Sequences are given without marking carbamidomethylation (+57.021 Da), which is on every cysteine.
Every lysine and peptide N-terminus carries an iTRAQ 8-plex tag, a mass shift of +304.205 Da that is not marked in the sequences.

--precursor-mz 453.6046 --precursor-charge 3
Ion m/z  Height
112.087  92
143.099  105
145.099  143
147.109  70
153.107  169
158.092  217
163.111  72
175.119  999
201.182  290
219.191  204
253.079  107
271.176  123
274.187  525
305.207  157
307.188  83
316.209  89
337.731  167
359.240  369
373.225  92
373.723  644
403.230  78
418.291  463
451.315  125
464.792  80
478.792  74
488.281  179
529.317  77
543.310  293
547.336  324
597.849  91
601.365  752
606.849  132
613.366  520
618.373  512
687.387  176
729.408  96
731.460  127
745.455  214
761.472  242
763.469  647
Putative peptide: LGRDPLEVR
Conf.: near certain
Modified residues: only the fixed ones
Calculated monoisotopic mass: 1357.7985 Da
Precursor error: -4.8 ppm
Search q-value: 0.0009
Taxon: Penaeus vannamei
Specificity: one end was not made by the enzyme
Residues whose order the peaks leave open: G2-R3, P5-L6
Identified fragments: [(112.087, "imm. R-NH3"), (158.092, "y(1)-NH3"), (175.119, "y(1)"), (274.187, "y(2)"), (307.188, "y(5)^2"), (316.209, "b(3)^2"), (373.723, "b(4)^2"), (403.230, "y(3)"), (418.291, "b(1)"), (478.792, "b(6)^2"), (543.310, "b(7)^2"), (613.366, "y(5)"), (729.408, "b(4)-NH3")]

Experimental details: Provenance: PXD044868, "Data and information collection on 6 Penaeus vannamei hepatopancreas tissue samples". The sample comes from Penaeus vannamei. Recorded for this sample: material: hepatopancreas; treatment: white spot syndrome virus infection; time: 12 h post infection. The proteins were cleaved with trypsin. Spectra from Q Exactive HF.